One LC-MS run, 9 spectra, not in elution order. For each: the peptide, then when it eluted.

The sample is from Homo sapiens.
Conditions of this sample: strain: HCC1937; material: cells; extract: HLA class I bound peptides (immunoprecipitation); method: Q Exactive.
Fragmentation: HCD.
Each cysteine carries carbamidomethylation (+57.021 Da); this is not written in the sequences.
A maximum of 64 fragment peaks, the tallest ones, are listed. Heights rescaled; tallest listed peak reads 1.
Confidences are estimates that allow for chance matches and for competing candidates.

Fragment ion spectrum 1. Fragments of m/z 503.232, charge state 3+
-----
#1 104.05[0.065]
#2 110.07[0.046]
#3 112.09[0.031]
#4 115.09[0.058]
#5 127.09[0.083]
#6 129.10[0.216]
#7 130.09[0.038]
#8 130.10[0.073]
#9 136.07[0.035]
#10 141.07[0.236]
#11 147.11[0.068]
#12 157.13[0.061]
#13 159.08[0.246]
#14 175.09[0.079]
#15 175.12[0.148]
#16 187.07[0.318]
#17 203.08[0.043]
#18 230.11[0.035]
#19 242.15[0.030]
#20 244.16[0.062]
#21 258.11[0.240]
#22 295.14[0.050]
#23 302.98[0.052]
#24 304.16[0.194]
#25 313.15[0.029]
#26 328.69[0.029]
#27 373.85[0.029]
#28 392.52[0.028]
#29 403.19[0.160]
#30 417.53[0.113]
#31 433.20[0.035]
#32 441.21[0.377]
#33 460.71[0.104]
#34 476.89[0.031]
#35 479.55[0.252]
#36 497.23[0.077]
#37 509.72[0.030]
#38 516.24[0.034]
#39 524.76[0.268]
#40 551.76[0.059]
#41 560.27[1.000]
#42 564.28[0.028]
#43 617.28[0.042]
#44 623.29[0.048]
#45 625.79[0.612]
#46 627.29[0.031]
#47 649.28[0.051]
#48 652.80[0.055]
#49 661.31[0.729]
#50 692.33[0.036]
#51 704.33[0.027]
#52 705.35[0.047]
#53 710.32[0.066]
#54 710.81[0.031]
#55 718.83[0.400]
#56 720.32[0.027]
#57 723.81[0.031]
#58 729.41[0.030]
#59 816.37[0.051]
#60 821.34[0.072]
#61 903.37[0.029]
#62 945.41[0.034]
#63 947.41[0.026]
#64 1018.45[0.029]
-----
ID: ADAMAKDRSEEER (prob. 99%)
Fragment annotation: 104.05 = imm. M, 112.09 = imm. R-17, 159.08 = a2, 175.09 = AM-28 internal, 175.12 = y1, 187.07 = b2, 203.08 = AM internal, 230.11 = a3, 258.11 = b3, 304.16 = y2, 403.19 = y6(2+), 417.53 = y10(3+), 433.20 = y3, 441.21 = y11(3+), 460.71 = y7(2+), 479.55 = y12(3+), 497.23 = parent-18(3+), 516.24 = y8-17(2+), 524.76 = y8(2+), 551.76 = y9-17(2+), 560.27 = y9(2+), 617.28 = y10-17(2+), 625.79 = y10(2+), 649.28 = y5, 652.80 = y11-17(2+), 661.31 = y11(2+), 710.32 = y12-17(2+), 718.83 = y12(2+)
tR = 25.2 min

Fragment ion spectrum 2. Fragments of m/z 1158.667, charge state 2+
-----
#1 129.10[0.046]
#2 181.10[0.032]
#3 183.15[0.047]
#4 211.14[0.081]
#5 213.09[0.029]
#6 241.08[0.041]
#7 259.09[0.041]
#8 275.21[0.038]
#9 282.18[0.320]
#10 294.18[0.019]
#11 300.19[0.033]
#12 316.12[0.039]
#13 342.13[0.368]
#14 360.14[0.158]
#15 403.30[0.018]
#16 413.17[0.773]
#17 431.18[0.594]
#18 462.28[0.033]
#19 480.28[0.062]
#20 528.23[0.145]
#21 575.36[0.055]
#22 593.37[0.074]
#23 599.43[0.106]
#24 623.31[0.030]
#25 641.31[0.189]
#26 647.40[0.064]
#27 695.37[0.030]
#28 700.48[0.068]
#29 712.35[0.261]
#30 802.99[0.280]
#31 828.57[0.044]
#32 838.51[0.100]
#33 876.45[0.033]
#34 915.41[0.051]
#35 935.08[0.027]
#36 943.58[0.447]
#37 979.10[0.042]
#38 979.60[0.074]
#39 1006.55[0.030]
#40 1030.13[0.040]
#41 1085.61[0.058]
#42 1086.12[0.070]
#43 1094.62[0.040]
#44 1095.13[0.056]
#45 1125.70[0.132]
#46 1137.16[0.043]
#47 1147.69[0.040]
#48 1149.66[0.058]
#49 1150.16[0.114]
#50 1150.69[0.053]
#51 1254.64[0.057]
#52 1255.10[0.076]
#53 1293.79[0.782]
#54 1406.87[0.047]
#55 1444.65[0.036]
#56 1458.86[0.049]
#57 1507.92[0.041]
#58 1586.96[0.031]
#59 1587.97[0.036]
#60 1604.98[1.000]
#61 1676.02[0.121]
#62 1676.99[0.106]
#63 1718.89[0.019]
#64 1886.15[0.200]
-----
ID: [Acetyl]-SETAPLAPTIPAPAEKTPVKKK (prob. 99%)
Fragment annotation: 129.10 = y1-18, 183.15 = PL-28 internal, 211.14 = PL internal, 241.08 = b2-18, 259.09 = b2, 275.21 = y2, 282.18 = APL internal, 342.13 = b3-18, 360.14 = b3, 403.30 = y3, 413.17 = b4-18, 431.18 = b4, 480.28 = PLAPT internal, 528.23 = b5, 593.37 = PLAPTI internal, 599.43 = y5, 623.31 = b6-18, 641.31 = b6, 647.40 = y12(2+), 700.48 = y6, 712.35 = b7, 802.99 = y15(2+), 828.57 = y7, 838.51 = y16(2+), 943.58 = y18(2+), 979.10 = y19(2+), 979.60 = y19(2+) iso1, 1085.61 = b21(2+), 1125.70 = y10, 1149.66 = parent-18(2+), 1150.16 = parent-18(2+) iso1, 1293.79 = y12, 1406.87 = y13, 1507.92 = y14, 1586.96 = y15-18, 1604.98 = y15, 1676.02 = y16, 1886.15 = y18
tR = 125.2 min

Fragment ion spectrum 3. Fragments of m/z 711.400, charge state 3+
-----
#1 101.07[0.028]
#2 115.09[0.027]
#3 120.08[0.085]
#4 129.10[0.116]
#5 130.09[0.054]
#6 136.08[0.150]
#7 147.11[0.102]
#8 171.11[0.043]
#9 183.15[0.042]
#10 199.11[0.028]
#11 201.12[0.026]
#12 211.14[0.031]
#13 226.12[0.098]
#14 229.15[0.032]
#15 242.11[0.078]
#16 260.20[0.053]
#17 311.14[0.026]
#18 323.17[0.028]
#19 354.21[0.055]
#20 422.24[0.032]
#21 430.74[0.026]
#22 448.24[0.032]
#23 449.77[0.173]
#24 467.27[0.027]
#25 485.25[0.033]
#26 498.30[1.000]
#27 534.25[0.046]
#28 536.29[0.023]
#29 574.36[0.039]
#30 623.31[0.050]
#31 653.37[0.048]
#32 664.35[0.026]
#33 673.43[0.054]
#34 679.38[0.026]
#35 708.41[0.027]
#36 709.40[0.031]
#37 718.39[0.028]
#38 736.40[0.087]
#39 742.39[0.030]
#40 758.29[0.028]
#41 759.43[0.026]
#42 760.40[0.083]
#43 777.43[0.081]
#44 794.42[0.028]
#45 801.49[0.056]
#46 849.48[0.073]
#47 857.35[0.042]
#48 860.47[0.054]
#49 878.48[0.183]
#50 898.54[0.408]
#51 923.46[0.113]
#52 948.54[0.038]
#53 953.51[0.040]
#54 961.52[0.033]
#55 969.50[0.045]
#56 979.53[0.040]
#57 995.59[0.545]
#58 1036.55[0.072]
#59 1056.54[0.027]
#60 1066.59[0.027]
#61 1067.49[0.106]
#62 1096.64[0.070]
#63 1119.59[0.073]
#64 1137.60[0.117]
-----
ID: ASTPQKFYLTPPQVNSILK (prob. 99%)
Fragment annotation: 101.07 = imm. Q, 120.08 = imm. F, 129.10 = y1-18, 130.09 = y1-17, 136.08 = imm. Y, 147.11 = y1, 171.11 = TP-28 internal, 199.11 = TP internal, 201.12 = SI internal, 226.12 = PQ internal, 242.11 = b3-18, 260.20 = y2, 311.14 = FY internal, 323.17 = PPQ internal, 354.21 = PQK internal, 422.24 = PPQV internal, 449.77 = y8(2+), 498.30 = y9(2+), 536.29 = PPQVN internal, 574.36 = y5, 623.31 = PPQVNS internal, 664.35 = PQKFY internal, 673.43 = y6, 742.39 = b7-18, 760.40 = b7, 777.43 = PQKFYL internal, 801.49 = y7, 898.54 = y8, 923.46 = b8, 995.59 = y9, 1036.55 = b9, 1066.59 = parent(2+), 1096.64 = y10, 1119.59 = b10-18, 1137.60 = b10
tR = 199.4 min

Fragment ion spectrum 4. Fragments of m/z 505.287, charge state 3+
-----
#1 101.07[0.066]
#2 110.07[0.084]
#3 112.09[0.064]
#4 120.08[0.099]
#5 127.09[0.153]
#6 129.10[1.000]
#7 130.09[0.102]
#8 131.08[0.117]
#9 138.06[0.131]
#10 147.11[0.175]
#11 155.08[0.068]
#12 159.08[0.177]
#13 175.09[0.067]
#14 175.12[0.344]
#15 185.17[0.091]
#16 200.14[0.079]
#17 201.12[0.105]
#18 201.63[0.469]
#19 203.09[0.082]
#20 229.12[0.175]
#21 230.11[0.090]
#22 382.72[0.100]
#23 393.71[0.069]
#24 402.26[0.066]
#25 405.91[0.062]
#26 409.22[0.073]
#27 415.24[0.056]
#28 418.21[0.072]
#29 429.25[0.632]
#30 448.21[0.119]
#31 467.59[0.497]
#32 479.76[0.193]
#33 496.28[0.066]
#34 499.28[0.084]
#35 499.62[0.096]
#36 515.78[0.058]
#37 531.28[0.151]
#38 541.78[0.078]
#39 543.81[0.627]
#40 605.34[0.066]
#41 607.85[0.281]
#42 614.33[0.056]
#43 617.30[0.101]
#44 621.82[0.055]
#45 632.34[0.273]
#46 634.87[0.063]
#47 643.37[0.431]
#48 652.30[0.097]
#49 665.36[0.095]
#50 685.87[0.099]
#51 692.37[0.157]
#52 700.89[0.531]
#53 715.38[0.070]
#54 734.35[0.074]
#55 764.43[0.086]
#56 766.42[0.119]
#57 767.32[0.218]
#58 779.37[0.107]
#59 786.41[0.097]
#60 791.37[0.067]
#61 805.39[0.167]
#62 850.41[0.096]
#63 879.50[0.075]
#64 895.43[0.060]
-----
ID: IDAKKEQLADARR (prob. 99%)
Fragment annotation: 101.07 = imm. Q, 112.09 = imm. R-17, 175.12 = y1, 201.12 = a2, 201.63 = y3(2+), 229.12 = b2, 402.26 = y3, 415.24 = y7(2+), 429.25 = y11(3+), 467.59 = y12(3+), 479.76 = y8(2+), 499.28 = b9(2+), 499.62 = parent-17(3+), 543.81 = y9(2+), 607.85 = y10(2+), 643.37 = y11(2+), 692.37 = y12-17(2+), 700.89 = y12(2+)
tR = 36.9 min

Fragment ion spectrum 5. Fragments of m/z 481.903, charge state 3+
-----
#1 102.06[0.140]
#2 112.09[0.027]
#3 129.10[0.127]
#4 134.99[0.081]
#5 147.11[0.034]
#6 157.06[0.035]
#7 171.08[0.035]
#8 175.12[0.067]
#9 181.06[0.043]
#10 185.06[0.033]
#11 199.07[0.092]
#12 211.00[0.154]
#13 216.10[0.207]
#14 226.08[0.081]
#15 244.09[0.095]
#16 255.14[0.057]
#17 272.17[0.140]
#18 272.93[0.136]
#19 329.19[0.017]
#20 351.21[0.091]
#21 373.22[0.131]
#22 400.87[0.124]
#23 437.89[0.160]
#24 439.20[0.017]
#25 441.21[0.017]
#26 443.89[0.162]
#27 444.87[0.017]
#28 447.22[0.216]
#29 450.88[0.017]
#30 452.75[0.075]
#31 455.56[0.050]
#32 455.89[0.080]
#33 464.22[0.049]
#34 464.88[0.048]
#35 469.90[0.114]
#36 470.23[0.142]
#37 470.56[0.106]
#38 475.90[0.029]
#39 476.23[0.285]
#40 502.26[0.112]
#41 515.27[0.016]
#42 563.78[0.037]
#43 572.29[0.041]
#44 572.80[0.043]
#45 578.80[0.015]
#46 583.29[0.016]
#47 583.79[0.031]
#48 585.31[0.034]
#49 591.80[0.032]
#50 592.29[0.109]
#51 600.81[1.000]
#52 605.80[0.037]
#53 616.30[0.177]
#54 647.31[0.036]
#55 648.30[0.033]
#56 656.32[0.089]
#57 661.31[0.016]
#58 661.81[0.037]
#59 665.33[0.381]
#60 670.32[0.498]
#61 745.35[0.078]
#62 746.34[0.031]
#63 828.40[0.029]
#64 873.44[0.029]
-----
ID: NEGNRKENETPR (prob. 99%)
Fragment annotation: 102.06 = imm. E, 112.09 = imm. R-17, 175.12 = y1, 216.10 = a2, 226.08 = b2-18, 244.09 = b2, 255.14 = y2-17, 272.17 = y2, 373.22 = y3, 400.87 = y10(3+), 443.89 = y11(3+), 475.90 = parent-18(3+), 476.23 = parent-17(3+), 502.26 = y4, 515.27 = y8(2+), 563.78 = y9-17(2+), 572.29 = y9(2+), 572.80 = y9(2+) iso1, 591.80 = y10-18(2+), 592.29 = y10-17(2+), 600.81 = y10(2+), 616.30 = y5, 656.32 = y11-18(2+), 665.33 = y11(2+), 745.35 = y6, 828.40 = b7, 873.44 = y7
tR = 19.4 min

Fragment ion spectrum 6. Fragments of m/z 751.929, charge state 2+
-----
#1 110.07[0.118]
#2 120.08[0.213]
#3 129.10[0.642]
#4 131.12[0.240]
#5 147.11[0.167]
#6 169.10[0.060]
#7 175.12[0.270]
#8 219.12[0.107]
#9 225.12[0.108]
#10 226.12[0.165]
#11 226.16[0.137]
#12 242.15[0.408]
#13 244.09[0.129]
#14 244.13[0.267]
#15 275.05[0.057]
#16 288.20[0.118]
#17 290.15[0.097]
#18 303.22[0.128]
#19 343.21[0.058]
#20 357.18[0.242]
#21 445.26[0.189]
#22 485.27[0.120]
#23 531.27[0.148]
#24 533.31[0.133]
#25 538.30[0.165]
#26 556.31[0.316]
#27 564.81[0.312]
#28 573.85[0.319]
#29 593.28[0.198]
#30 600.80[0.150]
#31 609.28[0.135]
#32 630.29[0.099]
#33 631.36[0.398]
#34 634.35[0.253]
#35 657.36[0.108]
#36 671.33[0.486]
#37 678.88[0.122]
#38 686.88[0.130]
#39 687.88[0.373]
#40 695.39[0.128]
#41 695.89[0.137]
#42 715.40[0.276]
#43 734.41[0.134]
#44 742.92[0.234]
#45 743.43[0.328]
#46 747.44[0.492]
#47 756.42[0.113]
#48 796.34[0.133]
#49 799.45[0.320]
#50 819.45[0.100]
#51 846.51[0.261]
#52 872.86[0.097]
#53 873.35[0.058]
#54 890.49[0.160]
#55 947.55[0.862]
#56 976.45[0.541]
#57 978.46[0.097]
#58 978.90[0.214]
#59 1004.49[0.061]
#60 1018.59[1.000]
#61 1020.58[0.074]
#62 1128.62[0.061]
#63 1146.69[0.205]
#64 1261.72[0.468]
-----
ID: LQDKATVLTTERK (prob. 99%)
Fragment annotation: 129.10 = y1-18, 147.11 = y1, 225.12 = b2-17, 242.15 = b2, 244.09 = QD internal, 244.13 = DK internal, 303.22 = y2, 357.18 = b3, 485.27 = b4, 533.31 = y4, 538.30 = b5-18, 556.31 = b5, 573.85 = y10(2+), 631.36 = y11(2+), 634.35 = y5, 657.36 = b6, 678.88 = b12(2+), 686.88 = y12-17(2+), 695.39 = y12(2+), 695.89 = y12(2+) iso1, 742.92 = parent-18(2+), 747.44 = y6, 756.42 = b7, 846.51 = y7, 947.55 = y8, 1018.59 = y9, 1146.69 = y10, 1261.72 = y11
tR = 54.7 min

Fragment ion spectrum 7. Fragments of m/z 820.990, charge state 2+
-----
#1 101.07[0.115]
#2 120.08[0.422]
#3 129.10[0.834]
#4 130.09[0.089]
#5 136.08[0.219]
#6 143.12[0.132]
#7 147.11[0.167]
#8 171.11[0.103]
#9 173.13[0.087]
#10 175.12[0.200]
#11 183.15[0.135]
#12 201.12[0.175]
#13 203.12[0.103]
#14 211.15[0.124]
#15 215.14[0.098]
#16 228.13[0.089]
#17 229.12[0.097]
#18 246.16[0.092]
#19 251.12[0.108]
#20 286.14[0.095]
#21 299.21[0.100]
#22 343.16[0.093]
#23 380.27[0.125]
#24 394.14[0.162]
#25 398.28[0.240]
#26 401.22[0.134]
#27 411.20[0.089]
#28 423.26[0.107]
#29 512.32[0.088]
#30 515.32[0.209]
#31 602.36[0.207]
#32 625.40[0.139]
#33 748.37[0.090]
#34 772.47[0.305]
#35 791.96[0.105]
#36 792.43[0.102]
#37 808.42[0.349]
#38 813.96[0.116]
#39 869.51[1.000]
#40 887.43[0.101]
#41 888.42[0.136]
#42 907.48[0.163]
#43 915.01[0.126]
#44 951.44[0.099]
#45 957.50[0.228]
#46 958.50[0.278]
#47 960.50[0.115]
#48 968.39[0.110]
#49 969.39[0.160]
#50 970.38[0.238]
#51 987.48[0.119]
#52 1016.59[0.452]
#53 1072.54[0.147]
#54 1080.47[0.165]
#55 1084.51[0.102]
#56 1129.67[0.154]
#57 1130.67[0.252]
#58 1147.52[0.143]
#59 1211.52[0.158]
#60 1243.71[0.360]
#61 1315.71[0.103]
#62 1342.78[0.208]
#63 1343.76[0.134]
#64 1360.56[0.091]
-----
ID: GLKVNLFPGLSPSALK (prob. 99%)
Fragment annotation: 120.08 = imm. F, 129.10 = y1-18, 130.09 = y1-17, 143.12 = a2, 147.11 = y1, 171.11 = b2, 299.21 = b3, 343.16 = SPSA internal, 380.27 = b4-18, 398.28 = b4, 512.32 = b5, 515.32 = y5, 625.40 = b6, 772.47 = b7, 869.51 = b8, 1016.59 = y10, 1129.67 = y11, 1243.71 = y12, 1342.78 = y13
tR = 213.2 min

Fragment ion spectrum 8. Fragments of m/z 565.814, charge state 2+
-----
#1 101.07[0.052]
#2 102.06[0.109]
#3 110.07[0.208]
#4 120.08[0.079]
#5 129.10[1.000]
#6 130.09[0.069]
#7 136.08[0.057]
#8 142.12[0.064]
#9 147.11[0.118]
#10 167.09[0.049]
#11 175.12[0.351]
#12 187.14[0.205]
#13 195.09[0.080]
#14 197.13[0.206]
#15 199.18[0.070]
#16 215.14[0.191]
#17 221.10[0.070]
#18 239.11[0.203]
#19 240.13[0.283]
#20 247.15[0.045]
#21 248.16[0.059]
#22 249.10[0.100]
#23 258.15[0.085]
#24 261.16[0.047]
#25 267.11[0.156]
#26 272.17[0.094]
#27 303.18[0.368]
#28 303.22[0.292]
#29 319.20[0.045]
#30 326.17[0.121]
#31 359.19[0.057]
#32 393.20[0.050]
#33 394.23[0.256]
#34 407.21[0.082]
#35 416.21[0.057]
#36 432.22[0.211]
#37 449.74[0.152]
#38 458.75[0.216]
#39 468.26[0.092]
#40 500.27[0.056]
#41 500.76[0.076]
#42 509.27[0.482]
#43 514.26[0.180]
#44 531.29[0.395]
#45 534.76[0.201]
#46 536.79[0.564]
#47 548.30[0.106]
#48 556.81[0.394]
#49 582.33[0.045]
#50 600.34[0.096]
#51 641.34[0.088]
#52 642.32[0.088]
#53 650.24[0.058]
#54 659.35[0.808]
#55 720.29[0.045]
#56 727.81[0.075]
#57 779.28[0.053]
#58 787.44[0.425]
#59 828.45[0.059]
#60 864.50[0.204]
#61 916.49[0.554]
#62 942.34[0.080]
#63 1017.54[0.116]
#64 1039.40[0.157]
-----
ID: LTEKQVEQR (prob. 99%)
Fragment annotation: 101.07 = imm. Q, 102.06 = imm. E, 175.12 = y1, 187.14 = a2, 197.13 = b2-18, 215.14 = b2, 240.13 = EK-18 internal, 258.15 = EK internal, 303.18 = y2, 326.17 = b3-18, 359.19 = TEK internal, 394.23 = y6(2+), 432.22 = y3, 449.74 = y7-18(2+), 458.75 = y7(2+), 500.27 = y8-18(2+), 500.76 = y8-17(2+), 509.27 = y8(2+), 514.26 = y4-17, 531.29 = y4, 556.81 = parent-18(2+), 582.33 = b5-18, 600.34 = b5, 641.34 = y5-18, 642.32 = y5-17, 659.35 = y5, 787.44 = y6, 828.45 = b7, 916.49 = y7, 1017.54 = y8
tR = 33.3 min

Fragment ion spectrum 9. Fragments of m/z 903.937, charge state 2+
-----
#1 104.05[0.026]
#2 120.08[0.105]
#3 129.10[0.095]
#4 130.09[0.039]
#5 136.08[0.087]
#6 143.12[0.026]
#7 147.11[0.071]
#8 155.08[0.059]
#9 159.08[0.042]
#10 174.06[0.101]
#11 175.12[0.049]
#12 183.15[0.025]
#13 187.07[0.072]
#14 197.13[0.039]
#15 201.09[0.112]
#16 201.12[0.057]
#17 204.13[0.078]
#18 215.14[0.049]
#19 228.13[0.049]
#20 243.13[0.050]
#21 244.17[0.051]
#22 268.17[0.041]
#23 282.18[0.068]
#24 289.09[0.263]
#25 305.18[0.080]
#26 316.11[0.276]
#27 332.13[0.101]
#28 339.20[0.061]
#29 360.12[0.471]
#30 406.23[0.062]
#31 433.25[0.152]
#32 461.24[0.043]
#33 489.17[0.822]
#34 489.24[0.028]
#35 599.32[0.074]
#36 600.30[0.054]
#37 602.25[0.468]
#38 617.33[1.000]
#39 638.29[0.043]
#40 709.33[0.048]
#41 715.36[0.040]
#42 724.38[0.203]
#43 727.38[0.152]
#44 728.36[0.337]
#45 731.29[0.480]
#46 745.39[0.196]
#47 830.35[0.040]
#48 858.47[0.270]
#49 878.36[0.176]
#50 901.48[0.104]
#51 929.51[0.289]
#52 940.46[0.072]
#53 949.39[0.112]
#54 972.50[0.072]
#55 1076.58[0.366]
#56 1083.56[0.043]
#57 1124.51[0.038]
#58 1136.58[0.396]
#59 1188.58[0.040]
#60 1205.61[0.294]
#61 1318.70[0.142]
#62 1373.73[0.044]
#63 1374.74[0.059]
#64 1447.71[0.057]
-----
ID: [Acetyl]-MDAELEFAIQPNTTGK (prob. 99%)
Fragment annotation: 104.05 = imm. M, 120.08 = imm. F, 129.10 = y1-18, 130.09 = y1-17, 147.11 = y1, 159.08 = TG internal, 174.06 = b1, 187.07 = DA internal, 201.09 = AE internal, 204.13 = y2, 215.14 = EL-28 internal, 243.13 = EL internal, 289.09 = b2, 305.18 = y3, 316.11 = DAE internal, 332.13 = a3, 339.20 = IQP internal, 360.12 = b3, 406.23 = y4, 461.24 = LEFA internal, 489.17 = b4, 599.32 = y6-18, 600.30 = y6-17, 602.25 = b5, 617.33 = y6, 715.36 = y13-18(2+), 724.38 = y13(2+), 727.38 = y7-18, 728.36 = y7-17, 731.29 = b6, 745.39 = y7, 858.47 = y8, 878.36 = b7, 929.51 = y9, 949.39 = b8, 1076.58 = y10, 1188.58 = y11-17, 1205.61 = y11, 1318.70 = y12
tR = 223.6 min